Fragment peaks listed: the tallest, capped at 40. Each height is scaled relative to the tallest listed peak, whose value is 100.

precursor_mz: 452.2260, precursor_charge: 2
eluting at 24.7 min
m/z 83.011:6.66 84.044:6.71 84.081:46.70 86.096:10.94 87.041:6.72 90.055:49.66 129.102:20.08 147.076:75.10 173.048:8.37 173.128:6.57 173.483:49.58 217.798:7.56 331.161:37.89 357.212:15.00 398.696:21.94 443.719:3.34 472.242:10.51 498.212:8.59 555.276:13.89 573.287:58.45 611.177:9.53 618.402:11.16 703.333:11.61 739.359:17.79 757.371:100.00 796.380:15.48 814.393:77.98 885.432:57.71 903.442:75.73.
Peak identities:
y1 +A	90.06
y2 +G	147.08
y4 +PS	331.16
b3 +KLD	357.21
b4 +D	472.24
b5 +T	573.29
b7 +PS	757.37
b8 +G	814.39
b5-H2O	555.28
b7-H2O	739.36
b8-H2O	796.38
b8-H2O^2+	398.70
precursor	903.44
imm K-NH3	84.08
imm L/I	86.10
Assignment: KLDDTPSGA
ID confidence: 0.99
Modifications: none; Monoisotopic mass: 902.4345 Da; Intensity explained: 75%; Bond coverage: 5 of 8; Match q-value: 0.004; Source protein: Chromobox protein homolog 8 (CBX8, Q9HC52); Protein positions: 230-238; Taxon: Homo sapiens; Observed mass: 902.437 Da; Order taken from the database: K1-D3, P6-S7

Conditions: The sample comes from Homo sapiens. Experimental condition: run type: fraction series; strain: SK-N-MC expressing HLA-A*02:01; material: cells; health: Ewing sarcoma; treatment: untreated; extract: HLA class I peptides (bb7.2 immunoprecipitation); fraction: 8. Protease: none. Run on Orbitrap Fusion.